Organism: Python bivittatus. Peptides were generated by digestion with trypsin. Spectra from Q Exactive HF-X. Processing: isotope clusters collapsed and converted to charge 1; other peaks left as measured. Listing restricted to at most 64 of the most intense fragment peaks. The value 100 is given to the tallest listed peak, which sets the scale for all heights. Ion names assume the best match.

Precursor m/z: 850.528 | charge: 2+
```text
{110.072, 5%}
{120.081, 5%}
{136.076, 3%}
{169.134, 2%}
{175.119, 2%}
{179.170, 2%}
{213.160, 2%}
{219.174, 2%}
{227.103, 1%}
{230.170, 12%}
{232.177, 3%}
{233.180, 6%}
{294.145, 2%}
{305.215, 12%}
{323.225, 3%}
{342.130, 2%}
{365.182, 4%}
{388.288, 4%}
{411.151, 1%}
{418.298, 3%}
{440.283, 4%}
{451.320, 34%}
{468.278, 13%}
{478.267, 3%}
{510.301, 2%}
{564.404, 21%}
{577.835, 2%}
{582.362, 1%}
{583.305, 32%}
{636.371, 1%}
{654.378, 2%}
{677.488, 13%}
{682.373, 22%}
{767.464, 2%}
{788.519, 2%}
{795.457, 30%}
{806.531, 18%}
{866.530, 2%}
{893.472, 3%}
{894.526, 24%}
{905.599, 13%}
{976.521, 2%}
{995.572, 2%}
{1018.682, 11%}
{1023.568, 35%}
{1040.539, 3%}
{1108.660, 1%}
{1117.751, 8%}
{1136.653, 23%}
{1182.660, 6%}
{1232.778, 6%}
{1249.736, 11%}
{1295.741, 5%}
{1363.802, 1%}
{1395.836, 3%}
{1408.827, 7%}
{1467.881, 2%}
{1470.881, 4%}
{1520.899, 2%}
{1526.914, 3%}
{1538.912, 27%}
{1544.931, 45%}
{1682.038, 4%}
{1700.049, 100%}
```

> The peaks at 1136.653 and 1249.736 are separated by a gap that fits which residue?
The spacing comes out at 113.083. That corresponds to leucine or isoleucine (L/I), residue mass 113.084.

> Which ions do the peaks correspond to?
451.320 = y1, 564.404 = y2, 677.488 = y3, 806.531 = y4, 905.599 = y5, 1018.682 = y6, 1117.751 = y7, 1232.778 = y8, 468.278 = b1, 583.305 = b2, 682.373 = b3, 795.457 = b4, 894.526 = b5, 1023.568 = b6, 1136.653 = b7, 1249.736 = b8, 788.519 = y4-H2O, 440.283 = a1, 654.378 = a3, 767.464 = a4, 866.530 = a5, 995.572 = a6, 1108.660 = a7, 1700.049 = parent, 213.160 = internal VL, 136.076 = imm Y, 305.215 = cleaved tag

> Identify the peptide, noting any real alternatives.
[TMTpro]-YDVLVEILK[TMTpro]
Conf.: confident
Alternative assignments: none

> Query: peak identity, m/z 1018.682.
m/z: 1018.682 | Ion: y6 | Description: the last 6 residues (LVEILK), charge 1+